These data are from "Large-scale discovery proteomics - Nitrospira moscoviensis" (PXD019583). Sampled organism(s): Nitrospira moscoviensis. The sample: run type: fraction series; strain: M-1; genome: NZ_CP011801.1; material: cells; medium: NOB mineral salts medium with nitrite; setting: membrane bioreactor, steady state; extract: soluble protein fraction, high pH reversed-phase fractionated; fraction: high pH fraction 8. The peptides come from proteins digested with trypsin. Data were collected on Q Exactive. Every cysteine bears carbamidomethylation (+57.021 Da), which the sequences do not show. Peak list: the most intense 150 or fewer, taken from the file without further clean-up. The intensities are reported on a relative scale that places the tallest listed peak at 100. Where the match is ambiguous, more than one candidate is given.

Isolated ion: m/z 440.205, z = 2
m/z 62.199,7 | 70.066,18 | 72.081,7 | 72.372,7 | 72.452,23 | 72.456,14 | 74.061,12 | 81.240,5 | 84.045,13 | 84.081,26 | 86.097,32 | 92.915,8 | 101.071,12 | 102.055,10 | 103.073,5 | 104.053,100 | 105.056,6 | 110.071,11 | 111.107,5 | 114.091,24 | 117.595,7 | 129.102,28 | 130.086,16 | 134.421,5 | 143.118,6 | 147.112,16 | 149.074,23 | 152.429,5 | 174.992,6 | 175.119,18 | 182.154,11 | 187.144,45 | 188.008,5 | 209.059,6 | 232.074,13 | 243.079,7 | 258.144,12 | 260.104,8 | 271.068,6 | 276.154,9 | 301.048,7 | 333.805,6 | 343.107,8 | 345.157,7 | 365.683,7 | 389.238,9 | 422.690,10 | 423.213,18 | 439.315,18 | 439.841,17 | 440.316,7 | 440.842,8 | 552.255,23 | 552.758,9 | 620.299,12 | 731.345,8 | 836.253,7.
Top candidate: MQCALEK
Chance of being right: 99%
Modified residues: only the fixed ones
Formula: C35H62N10O12S2
Calculated mass: 878.3990 Da
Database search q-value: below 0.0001
From protein: D-3-phosphoglycerate dehydrogenase (serA, A0A0K2GHQ9)
Residues whose order the peaks leave open: M1-Q2, C3-A4
Peak assignments: 104.053 imm M; 86.097 imm L/I; 129.102 y1-H2O; 84.081 imm K-NH3; 147.112 y1; 130.086 y1-NH3; 84.045 imm E-H2O; 620.299 y5; 101.071 imm Q; 258.144 y2-H2O; 102.055 imm E; 276.154 y2; 389.238 y3; 731.345 y6-NH3; 260.104 b2; 365.683 y6-H2O(2+); 345.157 internal CAL; 243.079 b2-NH3; 105.056 imm M isotope